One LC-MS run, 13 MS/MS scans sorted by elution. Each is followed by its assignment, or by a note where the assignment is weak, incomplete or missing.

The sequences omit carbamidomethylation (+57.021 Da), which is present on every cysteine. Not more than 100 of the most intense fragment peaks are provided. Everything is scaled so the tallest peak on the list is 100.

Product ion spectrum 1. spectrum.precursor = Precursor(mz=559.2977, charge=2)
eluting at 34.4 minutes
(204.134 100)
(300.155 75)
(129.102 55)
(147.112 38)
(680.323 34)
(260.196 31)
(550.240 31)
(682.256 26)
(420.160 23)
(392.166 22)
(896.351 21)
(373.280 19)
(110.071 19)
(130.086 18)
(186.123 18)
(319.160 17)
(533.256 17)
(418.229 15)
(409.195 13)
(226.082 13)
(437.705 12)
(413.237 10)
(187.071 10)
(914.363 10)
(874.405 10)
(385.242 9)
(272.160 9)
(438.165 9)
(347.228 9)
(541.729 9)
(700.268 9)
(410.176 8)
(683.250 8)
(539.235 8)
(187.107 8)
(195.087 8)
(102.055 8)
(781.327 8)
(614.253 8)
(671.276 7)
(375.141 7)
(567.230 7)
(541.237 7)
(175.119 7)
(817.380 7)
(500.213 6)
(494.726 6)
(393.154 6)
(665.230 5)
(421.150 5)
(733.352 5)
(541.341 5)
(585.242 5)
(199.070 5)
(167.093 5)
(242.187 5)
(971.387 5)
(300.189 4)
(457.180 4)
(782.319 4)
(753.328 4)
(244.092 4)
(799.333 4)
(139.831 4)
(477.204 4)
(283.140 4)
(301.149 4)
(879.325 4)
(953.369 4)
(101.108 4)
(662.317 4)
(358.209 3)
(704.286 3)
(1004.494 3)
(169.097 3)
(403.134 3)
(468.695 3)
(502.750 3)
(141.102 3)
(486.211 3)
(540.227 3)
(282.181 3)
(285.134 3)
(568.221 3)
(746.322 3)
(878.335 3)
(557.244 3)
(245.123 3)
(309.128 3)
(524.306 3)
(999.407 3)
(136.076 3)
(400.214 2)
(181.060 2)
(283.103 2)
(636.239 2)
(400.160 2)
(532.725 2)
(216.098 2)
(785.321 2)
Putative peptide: none found

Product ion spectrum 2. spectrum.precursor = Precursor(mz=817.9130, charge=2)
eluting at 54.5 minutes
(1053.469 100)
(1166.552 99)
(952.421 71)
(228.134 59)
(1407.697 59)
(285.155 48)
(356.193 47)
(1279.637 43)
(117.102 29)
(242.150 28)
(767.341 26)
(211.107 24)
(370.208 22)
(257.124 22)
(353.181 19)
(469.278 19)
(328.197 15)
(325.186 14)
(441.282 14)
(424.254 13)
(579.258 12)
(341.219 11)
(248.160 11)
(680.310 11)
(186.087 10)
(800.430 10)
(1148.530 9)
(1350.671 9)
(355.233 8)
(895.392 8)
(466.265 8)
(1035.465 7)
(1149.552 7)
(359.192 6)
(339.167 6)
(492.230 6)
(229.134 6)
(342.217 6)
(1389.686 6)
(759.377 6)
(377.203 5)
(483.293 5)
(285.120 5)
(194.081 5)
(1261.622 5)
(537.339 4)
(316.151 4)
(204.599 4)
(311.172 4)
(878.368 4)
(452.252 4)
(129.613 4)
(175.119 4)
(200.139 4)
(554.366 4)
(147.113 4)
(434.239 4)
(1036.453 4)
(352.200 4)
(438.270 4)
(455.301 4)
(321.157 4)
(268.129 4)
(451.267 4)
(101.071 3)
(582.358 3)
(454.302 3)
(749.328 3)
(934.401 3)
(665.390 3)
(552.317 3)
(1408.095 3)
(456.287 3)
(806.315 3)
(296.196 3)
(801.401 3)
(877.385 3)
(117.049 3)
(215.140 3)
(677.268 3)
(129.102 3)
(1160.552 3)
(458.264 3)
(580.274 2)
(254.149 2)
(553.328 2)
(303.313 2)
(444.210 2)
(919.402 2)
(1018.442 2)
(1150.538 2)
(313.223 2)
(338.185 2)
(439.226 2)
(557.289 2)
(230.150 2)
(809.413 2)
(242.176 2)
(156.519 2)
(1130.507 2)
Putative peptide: VQGAILTGQSTSDETK (confidence 0.99)
Bonds covered: 14 of 15 | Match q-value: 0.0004
Marked peaks:
ion	m/z
y1	147.113
y2	248.160
y3	377.203
y4	492.230
y5	579.258
y6	680.310
y7	767.341
y8	895.392
y9	952.421
y10	1053.469
y11	1166.552
y12	1279.637
y13	1350.671
y14	1407.697
b2	228.134
b3	285.155
b4	356.193
b5	469.278
b6	582.358
y1-H2O	129.102
y2-H2O	230.150
y3-H2O	359.192
y7-H2O	749.328
y8-H2O	877.385
y8-NH3	878.368
y10-H2O	1035.465
y12-H2O	1261.622
y14-H2O	1389.686
y15-H2O 2+	759.377
b2-NH3	211.107
b3-NH3	268.129
b4-H2O	338.185
b4-NH3	339.167
b5-H2O	451.267
b5-NH3	452.252
a2	200.139
a4	328.197
a5	441.282
a6	554.366
internal QG	186.087
internal LT	215.140
internal GAI	242.150
internal QGA	257.124
internal GAIL	355.233
internal QGAI	370.208
Imm-Q	101.071

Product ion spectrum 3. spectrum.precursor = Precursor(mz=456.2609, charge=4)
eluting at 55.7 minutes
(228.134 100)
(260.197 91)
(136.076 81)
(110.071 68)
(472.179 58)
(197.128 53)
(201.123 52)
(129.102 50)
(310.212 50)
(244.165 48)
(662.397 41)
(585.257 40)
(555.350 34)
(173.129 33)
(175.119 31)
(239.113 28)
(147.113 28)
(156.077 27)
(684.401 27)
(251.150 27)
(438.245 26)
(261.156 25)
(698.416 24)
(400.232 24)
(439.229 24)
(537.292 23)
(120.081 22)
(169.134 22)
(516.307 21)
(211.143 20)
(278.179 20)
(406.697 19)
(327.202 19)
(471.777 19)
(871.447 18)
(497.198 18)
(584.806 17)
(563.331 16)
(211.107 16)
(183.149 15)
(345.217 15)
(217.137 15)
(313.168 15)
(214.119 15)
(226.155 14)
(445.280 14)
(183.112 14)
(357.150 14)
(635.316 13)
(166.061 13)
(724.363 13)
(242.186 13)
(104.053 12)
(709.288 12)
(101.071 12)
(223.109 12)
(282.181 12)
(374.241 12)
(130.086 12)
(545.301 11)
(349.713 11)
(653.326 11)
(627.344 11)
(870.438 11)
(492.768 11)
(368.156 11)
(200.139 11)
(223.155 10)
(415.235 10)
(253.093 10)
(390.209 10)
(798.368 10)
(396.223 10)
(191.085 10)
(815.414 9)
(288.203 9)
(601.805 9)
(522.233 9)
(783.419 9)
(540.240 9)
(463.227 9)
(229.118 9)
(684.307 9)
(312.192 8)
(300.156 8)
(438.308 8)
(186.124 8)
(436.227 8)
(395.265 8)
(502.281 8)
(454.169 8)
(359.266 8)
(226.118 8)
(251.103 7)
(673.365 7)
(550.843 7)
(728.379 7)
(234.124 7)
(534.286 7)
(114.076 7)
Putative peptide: THEEPKPLVHVPLTPK (confidence 0.99)
Bonds covered: 8 of 15 | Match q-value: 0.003
Marked peaks:
ion	m/z
y1	147.113
y2	244.165
y5	555.350
y5 2+	278.179
y10 2+	550.843
b2	239.113
b3	368.156
b4	497.198
b10 2+	584.806
b10 3+	390.209
y1-H2O	129.102
y1-NH3	130.086
y2-H2O	226.155
y3-H2O	327.202
Imm-H	110.071

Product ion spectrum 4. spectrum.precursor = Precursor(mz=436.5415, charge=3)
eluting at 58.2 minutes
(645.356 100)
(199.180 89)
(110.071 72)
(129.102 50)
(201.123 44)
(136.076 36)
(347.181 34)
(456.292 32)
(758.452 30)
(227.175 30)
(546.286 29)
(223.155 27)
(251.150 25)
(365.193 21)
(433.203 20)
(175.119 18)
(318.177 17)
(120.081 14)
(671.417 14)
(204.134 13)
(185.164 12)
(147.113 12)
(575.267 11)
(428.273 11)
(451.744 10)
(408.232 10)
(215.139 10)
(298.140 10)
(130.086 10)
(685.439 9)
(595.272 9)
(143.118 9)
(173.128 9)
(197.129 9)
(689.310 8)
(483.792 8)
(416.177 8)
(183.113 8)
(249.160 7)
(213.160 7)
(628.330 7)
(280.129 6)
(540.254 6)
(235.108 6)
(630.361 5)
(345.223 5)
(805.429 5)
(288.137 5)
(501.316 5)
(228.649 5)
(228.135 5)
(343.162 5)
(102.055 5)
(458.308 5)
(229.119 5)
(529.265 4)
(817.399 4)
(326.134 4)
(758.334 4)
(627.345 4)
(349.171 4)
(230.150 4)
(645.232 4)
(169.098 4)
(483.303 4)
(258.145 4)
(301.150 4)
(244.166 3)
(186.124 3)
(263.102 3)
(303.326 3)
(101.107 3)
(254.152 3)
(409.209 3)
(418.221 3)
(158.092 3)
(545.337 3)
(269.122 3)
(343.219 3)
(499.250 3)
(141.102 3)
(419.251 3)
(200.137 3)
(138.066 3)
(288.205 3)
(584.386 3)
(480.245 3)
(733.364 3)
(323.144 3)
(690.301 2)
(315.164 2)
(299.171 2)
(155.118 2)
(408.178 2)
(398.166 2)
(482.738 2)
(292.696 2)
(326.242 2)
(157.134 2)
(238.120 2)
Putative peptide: DLDFKNPESDK (confidence 0.90)
Bonds covered: 7 of 10 | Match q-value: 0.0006
Marked peaks:
ion	m/z
y1	147.113
y3	349.171
y5	575.267
y5 2+	288.137
y6	689.310
y7	817.399
y7 2+	409.209
y8 2+	482.738
y9 2+	540.254
b2	229.119
y1-H2O	129.102
y1-NH3	130.086
b3-H2O	326.134
b5-H2O 2+	301.150
a2	201.123
Imm-K	101.107
Imm-E	102.055
Imm-F	120.081

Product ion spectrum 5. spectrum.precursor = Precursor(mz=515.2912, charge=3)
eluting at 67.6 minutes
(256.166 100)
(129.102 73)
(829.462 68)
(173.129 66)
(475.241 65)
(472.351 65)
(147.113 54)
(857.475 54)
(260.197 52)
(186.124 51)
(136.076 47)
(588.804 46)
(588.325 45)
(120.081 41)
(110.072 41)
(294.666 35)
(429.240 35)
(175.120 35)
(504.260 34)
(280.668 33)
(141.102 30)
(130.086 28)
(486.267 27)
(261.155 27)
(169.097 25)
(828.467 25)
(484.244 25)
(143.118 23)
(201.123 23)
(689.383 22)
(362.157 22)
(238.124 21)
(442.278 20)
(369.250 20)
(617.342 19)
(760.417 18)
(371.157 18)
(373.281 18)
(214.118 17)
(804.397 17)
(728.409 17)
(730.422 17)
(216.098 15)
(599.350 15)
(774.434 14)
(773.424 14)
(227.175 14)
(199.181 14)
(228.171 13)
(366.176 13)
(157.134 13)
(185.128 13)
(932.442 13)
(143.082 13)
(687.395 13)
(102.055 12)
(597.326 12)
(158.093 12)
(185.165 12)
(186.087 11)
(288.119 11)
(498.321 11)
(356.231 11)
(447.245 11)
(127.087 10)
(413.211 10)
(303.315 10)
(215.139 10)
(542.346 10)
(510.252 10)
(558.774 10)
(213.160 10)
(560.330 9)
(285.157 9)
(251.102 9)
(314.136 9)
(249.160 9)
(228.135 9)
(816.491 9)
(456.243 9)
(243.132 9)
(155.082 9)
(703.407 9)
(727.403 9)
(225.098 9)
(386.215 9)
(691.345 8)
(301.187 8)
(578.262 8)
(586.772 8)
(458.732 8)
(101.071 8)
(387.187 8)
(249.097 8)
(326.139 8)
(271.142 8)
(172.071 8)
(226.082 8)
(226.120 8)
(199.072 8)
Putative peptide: HSHLLVPASDLINK (confidence 0.99)
Bonds covered: 9 of 13 | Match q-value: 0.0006
Marked peaks:
ion	m/z
y1	147.113
y2	261.155
y6	689.383
y7	760.417
y8	857.475
y8 2+	429.240
b2	225.098
b3	362.157
b4	475.241
b4 2+	238.124
b5	588.325
b5 2+	294.666
b6	687.395
y1-H2O	129.102
y1-NH3	130.086
y3-H2O	356.231
a4	447.245
a5	560.330
internal PASD	371.157
internal ASDL	387.187
internal DLIN	456.243
internal PASDL	484.244
internal PASDLI	597.326
Imm-H	110.072

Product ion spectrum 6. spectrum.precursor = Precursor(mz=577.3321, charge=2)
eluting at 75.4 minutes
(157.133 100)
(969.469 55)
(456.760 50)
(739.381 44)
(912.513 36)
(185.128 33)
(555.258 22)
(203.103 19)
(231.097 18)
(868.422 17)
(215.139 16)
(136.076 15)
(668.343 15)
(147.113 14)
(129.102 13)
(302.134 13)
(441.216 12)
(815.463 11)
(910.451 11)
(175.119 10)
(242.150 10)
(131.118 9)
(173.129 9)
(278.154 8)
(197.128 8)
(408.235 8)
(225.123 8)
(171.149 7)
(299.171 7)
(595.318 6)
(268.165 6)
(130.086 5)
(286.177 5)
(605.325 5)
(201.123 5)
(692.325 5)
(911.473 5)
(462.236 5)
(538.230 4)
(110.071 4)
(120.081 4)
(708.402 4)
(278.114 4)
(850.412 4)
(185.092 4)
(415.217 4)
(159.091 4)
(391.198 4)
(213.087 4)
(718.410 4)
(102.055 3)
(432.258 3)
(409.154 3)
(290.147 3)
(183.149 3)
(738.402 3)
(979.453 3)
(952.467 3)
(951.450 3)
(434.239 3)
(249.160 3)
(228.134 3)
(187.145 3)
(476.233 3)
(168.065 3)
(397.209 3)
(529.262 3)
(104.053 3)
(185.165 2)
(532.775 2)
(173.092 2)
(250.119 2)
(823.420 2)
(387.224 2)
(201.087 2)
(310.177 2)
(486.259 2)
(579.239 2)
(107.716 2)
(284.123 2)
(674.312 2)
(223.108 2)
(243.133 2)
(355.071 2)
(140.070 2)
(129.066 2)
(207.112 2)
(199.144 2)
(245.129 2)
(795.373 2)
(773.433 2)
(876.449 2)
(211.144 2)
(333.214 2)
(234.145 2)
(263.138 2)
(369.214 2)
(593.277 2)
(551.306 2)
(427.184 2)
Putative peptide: LQPPITTLDR (confidence 0.99)
Bonds covered: 6 of 9 | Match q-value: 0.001
Marked peaks:
ion	m/z
y1	175.119
y2	290.147
y5	605.325
y6	718.410
y7	815.463
y7 2+	408.235
y8	912.513
y8 2+	456.760
b2	242.150
b2-NH3	225.123

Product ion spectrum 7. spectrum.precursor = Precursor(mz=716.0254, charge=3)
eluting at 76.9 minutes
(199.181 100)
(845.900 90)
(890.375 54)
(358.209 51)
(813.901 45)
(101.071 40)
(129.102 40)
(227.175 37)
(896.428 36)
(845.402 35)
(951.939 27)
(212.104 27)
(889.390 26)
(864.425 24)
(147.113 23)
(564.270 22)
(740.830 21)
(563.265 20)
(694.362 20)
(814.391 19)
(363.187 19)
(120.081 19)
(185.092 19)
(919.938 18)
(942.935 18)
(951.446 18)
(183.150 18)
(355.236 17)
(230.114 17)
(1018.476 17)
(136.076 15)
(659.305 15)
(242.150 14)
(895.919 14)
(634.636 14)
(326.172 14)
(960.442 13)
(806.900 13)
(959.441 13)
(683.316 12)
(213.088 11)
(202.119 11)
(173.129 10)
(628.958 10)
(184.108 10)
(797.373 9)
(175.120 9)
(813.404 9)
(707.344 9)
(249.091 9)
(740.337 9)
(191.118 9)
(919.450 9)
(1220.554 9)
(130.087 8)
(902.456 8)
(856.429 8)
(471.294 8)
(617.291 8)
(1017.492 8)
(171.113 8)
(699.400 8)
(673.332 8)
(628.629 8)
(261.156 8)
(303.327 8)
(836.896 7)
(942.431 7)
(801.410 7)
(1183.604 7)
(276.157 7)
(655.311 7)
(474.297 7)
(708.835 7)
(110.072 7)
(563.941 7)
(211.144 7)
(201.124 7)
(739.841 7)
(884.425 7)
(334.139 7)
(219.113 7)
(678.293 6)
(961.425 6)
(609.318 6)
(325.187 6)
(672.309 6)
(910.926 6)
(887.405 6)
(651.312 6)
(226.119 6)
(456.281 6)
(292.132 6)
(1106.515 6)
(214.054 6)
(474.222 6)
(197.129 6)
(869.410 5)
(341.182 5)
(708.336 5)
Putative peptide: LLQTPIDM(ox)SLKPN(deam)DAESEK (confidence 0.95)
Bonds covered: 13 of 18 | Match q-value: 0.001
Marked peaks:
ion	m/z
y1	147.113
y2	276.157
y3	363.187
y5	563.265
y6	678.293
y8	890.375
y9	1018.476
y12 2+	683.316
y13 2+	740.830
y14 2+	797.373
y15 2+	845.900
y16 2+	896.428
y17 2+	960.442
b2	227.175
b3	355.236
b4	456.281
y1-H2O	129.102
y1-NH3	130.087
y4-H2O	474.222
y12-CH4SO 2+	651.312
y15-CH4SO 2+	813.901
y15-H2O 2+	836.896
y16-CH4SO 2+	864.425
y16-H2O 2+	887.405
y17-H2O 2+	951.446
y17-NH3 2+	951.939
a2	199.181
internal PID	326.172
internal KPN(deam)	341.182
Imm-Q	101.071

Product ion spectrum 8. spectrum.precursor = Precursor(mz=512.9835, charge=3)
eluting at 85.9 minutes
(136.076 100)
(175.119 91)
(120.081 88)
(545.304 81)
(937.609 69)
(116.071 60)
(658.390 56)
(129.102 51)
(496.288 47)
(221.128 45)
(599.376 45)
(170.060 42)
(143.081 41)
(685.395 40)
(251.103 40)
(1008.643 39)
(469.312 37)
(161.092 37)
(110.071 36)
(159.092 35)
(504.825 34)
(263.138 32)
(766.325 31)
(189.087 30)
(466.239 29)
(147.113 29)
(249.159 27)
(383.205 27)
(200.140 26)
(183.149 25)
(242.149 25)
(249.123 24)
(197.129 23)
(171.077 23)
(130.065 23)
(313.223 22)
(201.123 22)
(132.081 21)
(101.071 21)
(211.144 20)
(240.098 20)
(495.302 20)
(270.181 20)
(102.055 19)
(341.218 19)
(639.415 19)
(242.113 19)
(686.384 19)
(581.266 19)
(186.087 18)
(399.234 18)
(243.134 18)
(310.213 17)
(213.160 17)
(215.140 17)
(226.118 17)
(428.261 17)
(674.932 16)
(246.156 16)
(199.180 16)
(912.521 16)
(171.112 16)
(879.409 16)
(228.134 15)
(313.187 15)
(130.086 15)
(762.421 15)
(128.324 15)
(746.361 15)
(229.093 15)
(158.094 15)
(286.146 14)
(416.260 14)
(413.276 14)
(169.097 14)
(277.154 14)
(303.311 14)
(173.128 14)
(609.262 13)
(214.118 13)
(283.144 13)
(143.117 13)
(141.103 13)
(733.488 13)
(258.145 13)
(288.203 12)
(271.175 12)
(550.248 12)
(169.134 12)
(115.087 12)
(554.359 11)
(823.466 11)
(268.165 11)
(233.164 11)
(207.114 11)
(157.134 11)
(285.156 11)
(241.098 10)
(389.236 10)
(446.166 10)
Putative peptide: STAGLVAPLKPLIEK (confidence 0.99)
Bonds covered: 8 of 14 | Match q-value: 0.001
Marked peaks:
ion	m/z
y1	147.113
y3	389.236
y5	599.376
y8	937.609
y8 2+	469.312
y9	1008.643
y9 2+	504.825
y10 2+	554.359
y12 2+	639.415
y13 2+	674.932
b2	189.087
y1-H2O	129.102
y1-NH3	130.086
y2-H2O	258.145
b2-H2O	171.077
b3-H2O	242.113
a2	161.092
Imm-E	102.055

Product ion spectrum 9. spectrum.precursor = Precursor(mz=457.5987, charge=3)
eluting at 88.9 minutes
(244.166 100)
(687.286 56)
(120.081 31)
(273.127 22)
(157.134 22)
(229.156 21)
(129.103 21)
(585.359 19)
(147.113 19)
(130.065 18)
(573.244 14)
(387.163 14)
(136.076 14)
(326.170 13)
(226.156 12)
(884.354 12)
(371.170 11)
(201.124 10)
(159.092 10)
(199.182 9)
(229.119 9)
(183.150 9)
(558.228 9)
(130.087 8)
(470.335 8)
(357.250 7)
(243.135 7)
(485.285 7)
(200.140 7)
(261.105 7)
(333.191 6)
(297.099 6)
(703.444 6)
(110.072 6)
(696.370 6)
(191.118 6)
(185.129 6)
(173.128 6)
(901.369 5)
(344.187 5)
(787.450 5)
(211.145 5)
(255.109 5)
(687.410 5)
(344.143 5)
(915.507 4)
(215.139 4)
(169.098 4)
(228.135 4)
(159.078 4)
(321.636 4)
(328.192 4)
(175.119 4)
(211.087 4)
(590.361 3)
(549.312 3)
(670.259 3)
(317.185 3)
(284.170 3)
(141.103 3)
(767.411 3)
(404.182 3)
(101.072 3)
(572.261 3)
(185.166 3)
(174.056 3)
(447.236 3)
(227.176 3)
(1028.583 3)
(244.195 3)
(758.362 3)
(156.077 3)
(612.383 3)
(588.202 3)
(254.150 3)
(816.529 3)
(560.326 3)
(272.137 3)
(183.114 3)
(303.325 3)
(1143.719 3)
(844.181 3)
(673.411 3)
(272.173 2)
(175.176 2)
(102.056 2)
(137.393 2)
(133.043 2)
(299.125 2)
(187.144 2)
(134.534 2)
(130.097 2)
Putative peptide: ALASLQNLLYHK (confidence 0.90)
Bonds covered: 9 of 11 | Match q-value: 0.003
Marked peaks:
ion	m/z
y1	147.113
y2	284.170
y3	447.236
y4	560.326
y5	673.411
y6	787.450
y7	915.507
y8	1028.583
b2	185.129
y1-H2O	129.103
y1-NH3	130.087
y9-H2O 2+	549.312
a2	157.134
Imm-Q	101.072
Imm-H	110.072
Imm-Y	136.076

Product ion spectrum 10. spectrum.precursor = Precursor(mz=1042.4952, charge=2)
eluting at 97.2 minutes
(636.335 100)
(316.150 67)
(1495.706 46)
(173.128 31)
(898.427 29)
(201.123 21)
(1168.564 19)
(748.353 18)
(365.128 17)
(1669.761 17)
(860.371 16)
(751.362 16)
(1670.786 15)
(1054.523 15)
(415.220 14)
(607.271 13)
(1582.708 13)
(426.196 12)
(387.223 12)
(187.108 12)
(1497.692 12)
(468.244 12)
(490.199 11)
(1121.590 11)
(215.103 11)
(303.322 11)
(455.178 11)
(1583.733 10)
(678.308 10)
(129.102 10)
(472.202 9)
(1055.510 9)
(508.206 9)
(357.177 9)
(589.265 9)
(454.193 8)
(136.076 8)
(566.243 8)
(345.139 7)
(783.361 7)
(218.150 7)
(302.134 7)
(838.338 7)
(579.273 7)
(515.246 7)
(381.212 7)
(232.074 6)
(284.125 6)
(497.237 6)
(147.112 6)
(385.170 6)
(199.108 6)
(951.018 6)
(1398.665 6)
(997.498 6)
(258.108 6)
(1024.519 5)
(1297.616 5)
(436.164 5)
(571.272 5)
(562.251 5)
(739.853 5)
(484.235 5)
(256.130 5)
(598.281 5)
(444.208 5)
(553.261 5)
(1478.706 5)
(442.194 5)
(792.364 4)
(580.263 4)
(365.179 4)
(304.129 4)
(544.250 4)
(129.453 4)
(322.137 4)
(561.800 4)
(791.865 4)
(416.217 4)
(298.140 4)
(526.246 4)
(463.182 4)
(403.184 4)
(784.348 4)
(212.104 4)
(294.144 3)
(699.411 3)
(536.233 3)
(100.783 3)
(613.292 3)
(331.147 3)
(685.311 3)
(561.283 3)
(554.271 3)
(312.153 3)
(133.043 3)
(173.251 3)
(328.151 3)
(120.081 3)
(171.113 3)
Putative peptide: TVDVSSPTENGVFDPASYAK (confidence 0.99)
Bonds covered: 17 of 19 | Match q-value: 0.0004
Marked peaks:
ion	m/z
y1	147.112
y2	218.150
y3	381.212
y4	468.244
y6	636.335
y7	751.362
y8	898.427
y9	997.498
y10	1054.523
y11	1168.564
y12	1297.616
y13	1398.665
y14	1495.706
y14 2+	748.353
y15 2+	791.865
y16	1669.761
b2	201.123
b3	316.150
b4	415.220
y1-H2O	129.102
y14-NH3 2+	739.853
y15-NH3 2+	783.361
b3-H2O	298.140
b5-H2O	484.235
b6-H2O	571.272
a2	173.128
a4	387.223
internal PT-CO	171.113
internal VS	187.108
internal PT	199.108
internal VD	215.103
internal PAS	256.130
internal DPA	284.125
internal DVS	302.134
internal ASY-H2O	304.129
internal ASY	322.137
internal PTE	328.151
internal TEN	345.139
internal PTEN	442.194
internal PTENGV	598.281
Imm-F	120.081
Imm-Y	136.076
y15 2+ isotope	792.364

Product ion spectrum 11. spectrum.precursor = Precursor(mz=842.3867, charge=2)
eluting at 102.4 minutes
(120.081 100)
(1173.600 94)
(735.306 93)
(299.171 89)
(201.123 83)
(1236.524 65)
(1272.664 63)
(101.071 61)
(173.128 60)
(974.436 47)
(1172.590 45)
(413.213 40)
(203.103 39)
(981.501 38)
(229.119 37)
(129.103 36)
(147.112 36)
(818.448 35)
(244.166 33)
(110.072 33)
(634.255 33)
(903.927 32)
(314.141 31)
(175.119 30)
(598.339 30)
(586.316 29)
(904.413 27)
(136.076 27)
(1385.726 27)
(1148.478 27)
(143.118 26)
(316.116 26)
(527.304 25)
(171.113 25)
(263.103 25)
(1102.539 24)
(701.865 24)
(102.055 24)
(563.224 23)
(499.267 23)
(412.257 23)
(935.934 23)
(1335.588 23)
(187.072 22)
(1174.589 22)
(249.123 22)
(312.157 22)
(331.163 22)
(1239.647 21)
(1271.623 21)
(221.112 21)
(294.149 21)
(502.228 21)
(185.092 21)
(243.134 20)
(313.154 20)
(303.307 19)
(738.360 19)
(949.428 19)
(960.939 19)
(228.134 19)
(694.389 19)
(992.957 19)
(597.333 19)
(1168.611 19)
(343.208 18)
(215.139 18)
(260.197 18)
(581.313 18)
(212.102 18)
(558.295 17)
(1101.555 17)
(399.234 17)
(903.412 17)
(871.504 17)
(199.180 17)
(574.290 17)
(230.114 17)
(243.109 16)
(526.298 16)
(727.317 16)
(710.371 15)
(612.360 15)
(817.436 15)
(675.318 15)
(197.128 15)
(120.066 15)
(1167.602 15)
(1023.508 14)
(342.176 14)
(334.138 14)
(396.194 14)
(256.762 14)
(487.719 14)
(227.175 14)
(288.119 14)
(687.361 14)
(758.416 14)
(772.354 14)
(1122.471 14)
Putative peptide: DFYHATPAAFDVQTT (confidence 0.99)
Bonds covered: 10 of 14 | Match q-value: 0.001
Marked peaks:
ion	m/z
y1	120.066
y2	221.112
b2	263.103
b4	563.224
b5	634.255
b6	735.306
b8	903.412
b9	974.436
b9 2+	487.719
b11	1236.524
b12	1335.588
y1-H2O	102.055
y2-H2O	203.103
y3-H2O	331.163
internal AFD	334.138
internal PAAFD	502.228
Imm-Q	101.071
Imm-H	110.072
Imm-F	120.081
Imm-Y	136.076

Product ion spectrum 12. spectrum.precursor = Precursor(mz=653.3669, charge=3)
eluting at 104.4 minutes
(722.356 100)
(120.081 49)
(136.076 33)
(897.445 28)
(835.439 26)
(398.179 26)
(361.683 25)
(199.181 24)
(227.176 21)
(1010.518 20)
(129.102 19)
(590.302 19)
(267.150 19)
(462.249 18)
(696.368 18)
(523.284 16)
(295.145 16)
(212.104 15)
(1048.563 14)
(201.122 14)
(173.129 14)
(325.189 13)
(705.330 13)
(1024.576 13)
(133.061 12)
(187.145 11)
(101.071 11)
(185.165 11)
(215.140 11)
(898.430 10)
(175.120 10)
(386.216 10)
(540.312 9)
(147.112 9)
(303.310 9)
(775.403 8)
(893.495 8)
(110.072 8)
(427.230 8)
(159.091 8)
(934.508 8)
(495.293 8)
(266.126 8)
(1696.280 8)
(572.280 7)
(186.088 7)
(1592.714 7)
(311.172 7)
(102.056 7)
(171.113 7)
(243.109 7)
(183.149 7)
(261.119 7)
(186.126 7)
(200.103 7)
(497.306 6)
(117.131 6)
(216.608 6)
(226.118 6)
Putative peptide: LLGNVTIAQGGVLPNIHQN (confidence 0.99)
Bonds covered: 9 of 18 | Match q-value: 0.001
Marked peaks:
ion	m/z
y1	133.061
y2	261.119
y3	398.179
y6	722.356
y6 2+	361.683
y7	835.439
y8	934.508
y10	1048.563
b2	227.176
b5	497.306
b11	1024.576
y2-H2O	243.109
y6-NH3	705.330
b9-NH3	893.495
a2	199.181
internal LPN	325.189
internal PNIH	462.249
internal PNIHQ	590.302
Imm-Q	101.071
Imm-H	110.072

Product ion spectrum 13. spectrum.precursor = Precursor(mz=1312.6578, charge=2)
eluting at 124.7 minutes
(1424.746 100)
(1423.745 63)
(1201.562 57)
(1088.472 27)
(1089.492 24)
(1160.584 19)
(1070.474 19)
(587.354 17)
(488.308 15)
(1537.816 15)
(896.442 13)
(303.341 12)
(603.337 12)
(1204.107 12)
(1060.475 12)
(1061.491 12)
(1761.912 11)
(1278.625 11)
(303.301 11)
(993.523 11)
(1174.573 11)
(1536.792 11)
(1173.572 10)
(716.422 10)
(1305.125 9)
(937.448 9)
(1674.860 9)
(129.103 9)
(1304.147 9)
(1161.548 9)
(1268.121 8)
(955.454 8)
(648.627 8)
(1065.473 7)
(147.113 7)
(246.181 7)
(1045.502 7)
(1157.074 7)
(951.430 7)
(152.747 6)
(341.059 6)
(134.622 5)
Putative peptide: AFSPTCTVSHIPGYINYLDELVK (confidence 0.90)
Bonds covered: 9 of 22 | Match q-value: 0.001
Marked peaks:
ion	m/z
y1	147.113
y2	246.181
y4	488.308
y5	603.337
y6	716.422
y8	993.523
y12	1423.745
b9	951.430
b10	1088.472
b11	1201.562
y1-H2O	129.103
y22-H2O 2+	1268.121
b10-H2O	1070.474
b19-NH3 2+	1060.475
a11	1173.572
parent-NH3 2+	1304.147
a11 isotope	1174.573
y12 isotope	1424.746

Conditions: The digesting enzyme was trypsin. Fragmentation | HCD.